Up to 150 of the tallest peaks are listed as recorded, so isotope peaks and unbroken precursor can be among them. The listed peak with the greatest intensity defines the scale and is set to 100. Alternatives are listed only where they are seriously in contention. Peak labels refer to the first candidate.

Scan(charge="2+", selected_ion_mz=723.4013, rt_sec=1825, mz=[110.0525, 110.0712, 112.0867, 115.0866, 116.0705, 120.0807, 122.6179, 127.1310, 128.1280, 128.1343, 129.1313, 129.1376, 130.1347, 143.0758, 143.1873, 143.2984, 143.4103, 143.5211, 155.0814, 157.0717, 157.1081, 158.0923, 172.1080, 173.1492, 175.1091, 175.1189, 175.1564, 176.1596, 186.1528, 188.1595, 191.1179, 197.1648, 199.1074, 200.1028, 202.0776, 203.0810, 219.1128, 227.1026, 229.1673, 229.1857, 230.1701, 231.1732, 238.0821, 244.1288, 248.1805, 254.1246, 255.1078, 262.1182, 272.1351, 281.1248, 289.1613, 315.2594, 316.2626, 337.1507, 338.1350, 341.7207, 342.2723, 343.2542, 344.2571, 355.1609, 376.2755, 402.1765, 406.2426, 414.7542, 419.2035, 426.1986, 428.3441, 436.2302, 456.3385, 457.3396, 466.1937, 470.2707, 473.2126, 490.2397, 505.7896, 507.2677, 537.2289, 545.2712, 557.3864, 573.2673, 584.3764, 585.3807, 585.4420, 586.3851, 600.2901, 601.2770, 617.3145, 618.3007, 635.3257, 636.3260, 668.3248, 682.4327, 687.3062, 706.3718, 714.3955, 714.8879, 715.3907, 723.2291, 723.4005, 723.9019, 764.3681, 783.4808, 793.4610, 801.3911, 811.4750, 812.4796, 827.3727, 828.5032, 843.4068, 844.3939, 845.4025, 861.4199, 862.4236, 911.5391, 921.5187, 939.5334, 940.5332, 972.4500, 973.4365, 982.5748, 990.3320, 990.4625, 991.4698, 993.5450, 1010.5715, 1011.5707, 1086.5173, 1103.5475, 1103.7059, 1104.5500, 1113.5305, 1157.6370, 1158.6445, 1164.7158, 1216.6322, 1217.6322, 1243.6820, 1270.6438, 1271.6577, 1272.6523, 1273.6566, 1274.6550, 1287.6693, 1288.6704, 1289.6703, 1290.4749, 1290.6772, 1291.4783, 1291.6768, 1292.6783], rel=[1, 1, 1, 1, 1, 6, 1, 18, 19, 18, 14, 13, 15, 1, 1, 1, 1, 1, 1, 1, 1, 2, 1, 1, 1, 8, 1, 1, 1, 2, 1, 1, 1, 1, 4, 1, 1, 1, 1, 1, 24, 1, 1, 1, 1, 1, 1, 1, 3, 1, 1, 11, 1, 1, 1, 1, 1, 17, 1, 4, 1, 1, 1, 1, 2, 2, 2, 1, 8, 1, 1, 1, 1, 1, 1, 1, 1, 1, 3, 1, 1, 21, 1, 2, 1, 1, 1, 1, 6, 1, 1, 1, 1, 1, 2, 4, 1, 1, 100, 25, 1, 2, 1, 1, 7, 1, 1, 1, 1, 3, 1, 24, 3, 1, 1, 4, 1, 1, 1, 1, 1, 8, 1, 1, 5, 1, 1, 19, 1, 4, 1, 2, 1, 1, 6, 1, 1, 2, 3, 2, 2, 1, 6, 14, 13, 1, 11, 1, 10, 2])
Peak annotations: 112.0867 -> imm. R-NH3 | 120.0807 -> imm. F | 127.1310 -> reporter | 128.1280 -> reporter | 128.1343 -> reporter | 129.1313 -> reporter | 129.1376 -> reporter | 130.1347 -> reporter | 157.1081 -> y1-H2O | 158.0923 -> y1-NH3 | 172.1080 -> int. QA-CO | 175.1189 -> y1 | 191.1179 -> int. AF-CO | 199.1074 -> int. EP-CO | 200.1028 -> int. QA | 219.1128 -> int. AF | 227.1026 -> int. EP | 230.1701 -> tag ion | 231.1732 -> tag ion iso1 | 262.1182 -> int. FN | 272.1351 -> y2-NH3 | 289.1613 -> y2 | 315.2594 -> a1 | 316.2626 -> a1 iso1 | 337.1507 -> int. PEQ-H2O | 343.2542 -> b1 | 344.2571 -> b1 iso1 | 355.1609 -> int. PEQ | 419.2035 -> y3-NH3 | 426.1986 -> int. PEQA | 428.3441 -> a2 | 436.2302 -> y3 | 456.3385 -> b2 | 457.3396 -> b2 iso1 | 490.2397 -> y4-NH3 | 507.2677 -> y4 | 557.3864 -> a3 | 573.2673 -> int. PEQAF | 585.3807 -> b3 | 586.3851 -> b3 iso1 | 618.3007 -> y5-NH3 | 635.3257 -> y5 | 636.3260 -> y5 iso1 | 682.4327 -> b4 | 687.3062 -> int. PEQAFN | 714.3955 -> prec-H2O^2 | 714.8879 -> prec-NH3^2 | 715.3907 -> prec-NH3^2 iso1 | 723.4005 -> prec^2 | 723.9019 -> prec^2 iso1 | 764.3681 -> y6 | 783.4808 -> a5 | 793.4610 -> b5-H2O | 811.4750 -> b5 | 812.4796 -> b5 iso1 | 843.4068 -> y7-H2O | 844.3939 -> y7-NH3 | 845.4025 -> y7-NH3 iso1 | 861.4199 -> y7 | 862.4236 -> y7 iso1 | 911.5391 -> a6 | 921.5187 -> b6-H2O | 939.5334 -> b6 | 940.5332 -> b6 iso1 | 972.4500 -> y8-H2O | 973.4365 -> y8-NH3 | 982.5748 -> a7 | 990.4625 -> y8 | 991.4698 -> y8 iso1 | 993.5450 -> b7-NH3 | 1010.5715 -> b7 | 1011.5707 -> b7 iso1 | 1086.5173 -> y9-NH3 | 1103.5475 -> y9 | 1104.5500 -> y9 iso1 | 1157.6370 -> b8 | 1158.6445 -> b8 iso1
Likeliest peptide: [TMT6plex]-IIEPEQAFNR - 99%
Chemical formula: C62[13C]4H105N16[15N]O19
Precursor mass error: +0.2 ppm
Stretches of unproven order: none

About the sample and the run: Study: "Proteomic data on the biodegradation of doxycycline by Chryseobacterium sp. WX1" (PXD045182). The analysed material came from Chryseobacterium sp. P567. Sample details: strain: WX1; material: cells; time: 24 h; medium: doxycycline degradation medium. The digestion used trypsin. Spectra were recorded on Orbitrap Exploris 480 using HCD fragmentation.